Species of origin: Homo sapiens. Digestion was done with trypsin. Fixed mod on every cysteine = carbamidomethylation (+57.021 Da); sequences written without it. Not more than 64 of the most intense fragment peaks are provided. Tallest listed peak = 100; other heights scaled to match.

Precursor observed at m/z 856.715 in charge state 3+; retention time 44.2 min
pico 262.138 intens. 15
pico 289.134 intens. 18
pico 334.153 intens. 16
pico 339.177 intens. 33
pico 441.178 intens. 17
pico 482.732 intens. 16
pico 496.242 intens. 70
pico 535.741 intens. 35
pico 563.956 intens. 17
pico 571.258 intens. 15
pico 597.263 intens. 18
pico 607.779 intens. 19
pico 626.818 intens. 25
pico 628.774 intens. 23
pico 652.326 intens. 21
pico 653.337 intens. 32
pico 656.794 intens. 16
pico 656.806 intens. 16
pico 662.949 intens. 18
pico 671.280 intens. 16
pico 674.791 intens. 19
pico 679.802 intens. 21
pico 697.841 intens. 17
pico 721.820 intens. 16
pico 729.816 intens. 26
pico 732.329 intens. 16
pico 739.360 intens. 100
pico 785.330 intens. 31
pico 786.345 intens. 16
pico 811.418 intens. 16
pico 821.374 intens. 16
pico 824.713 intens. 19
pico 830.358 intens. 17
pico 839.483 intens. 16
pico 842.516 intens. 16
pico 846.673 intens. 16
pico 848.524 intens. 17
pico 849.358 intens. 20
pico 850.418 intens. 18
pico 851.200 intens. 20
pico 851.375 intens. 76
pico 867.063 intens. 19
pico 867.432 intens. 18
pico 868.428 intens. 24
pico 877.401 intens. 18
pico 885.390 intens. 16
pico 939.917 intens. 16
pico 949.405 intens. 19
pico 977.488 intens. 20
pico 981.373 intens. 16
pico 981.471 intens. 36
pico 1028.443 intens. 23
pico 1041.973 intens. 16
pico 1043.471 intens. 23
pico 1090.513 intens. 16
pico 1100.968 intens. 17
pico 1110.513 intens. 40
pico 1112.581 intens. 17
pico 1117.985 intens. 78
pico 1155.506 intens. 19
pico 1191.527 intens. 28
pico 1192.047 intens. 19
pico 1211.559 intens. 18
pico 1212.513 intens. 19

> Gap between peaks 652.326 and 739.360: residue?
The interval measures 87.034 and matches serine (S), residue mass 87.032.

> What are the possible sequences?
WFDNQIHEADTTENQSGVSFDK
Match confidence: confident, 99%

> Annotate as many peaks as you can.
{"262.138": "y2", "496.242": "y4", "652.326": "y6", "739.360": "y7", "867.432": "y8", "981.471": "y9", "1110.513": "y10", "1211.559": "y11", "656.806": "y12^2", "1117.985": "y20^2", "1191.527": "y21^2", "334.153": "b2", "535.741": "b8^2", "571.258": "b9^2", "628.774": "b10^2", "729.816": "b12^2", "851.375": "b14^2", "786.345": "b6-H2O", "785.330": "b13-H2O^2", "1028.443": "b18-NH3^2"}

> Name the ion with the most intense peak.
The peak at m/z 739.360 is y7: the last 7 residues (SGVSFDK), charge 1+.

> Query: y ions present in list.
y2, y4, y6, y7, y8, y9, y10, y11, y12, y20 and y21.